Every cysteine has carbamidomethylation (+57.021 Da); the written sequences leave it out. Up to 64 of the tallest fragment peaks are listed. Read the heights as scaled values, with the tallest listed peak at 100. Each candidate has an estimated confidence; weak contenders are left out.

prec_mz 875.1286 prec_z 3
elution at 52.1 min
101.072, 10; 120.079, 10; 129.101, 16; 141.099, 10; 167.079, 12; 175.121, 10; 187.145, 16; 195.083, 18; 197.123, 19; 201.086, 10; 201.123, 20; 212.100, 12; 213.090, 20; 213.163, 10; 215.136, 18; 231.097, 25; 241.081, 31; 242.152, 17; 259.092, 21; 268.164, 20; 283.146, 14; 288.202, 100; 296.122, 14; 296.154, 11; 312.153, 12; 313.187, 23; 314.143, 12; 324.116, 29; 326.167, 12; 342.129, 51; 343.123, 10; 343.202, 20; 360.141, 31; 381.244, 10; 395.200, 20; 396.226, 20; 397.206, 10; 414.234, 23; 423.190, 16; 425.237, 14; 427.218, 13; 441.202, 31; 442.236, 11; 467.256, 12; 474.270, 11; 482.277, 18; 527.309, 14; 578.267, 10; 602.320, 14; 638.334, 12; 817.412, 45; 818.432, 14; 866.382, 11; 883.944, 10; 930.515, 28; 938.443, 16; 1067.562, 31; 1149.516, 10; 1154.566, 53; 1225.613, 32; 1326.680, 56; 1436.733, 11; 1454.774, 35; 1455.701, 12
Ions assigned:
175.12 → y1
288.20 → y2
474.27 → y4
602.32 → y5
817.41 → y7
930.52 → y8
1067.56 → y9
1225.61 → y11
1326.68 → y12
883.94 → y16^2+
259.09 → b2
360.14 → b3
1436.73 → y13-H2O
241.08 → b2-H2O
342.13 → b3-H2O
441.20 → b4-H2O
231.10 → a2
201.12 → TV internal
242.15 → IQ internal
313.19 → IQA internal
414.23 → ATIQ internal
101.07 → imm(Q)
Leading candidate: EETVLATIQALQTASHLSQQADLR, probability 0.99
Mods: none
Theoretical neutral mass: 2622.3613 Da
Matched intensity: 49%
Source protein: Dolichyl-diphosphooligosaccharide--protein glycosyltransferase subunit 2 (RPN2, A0A5F9CCA2)
Protein positions: 155-178

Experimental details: The specimen is from Oryctolagus cuniculus cuniculus. Sample conditions: strain: paternal line R; material: spermatozoa. For digestion, trypsin was used. Spectra from TripleTOF 5600.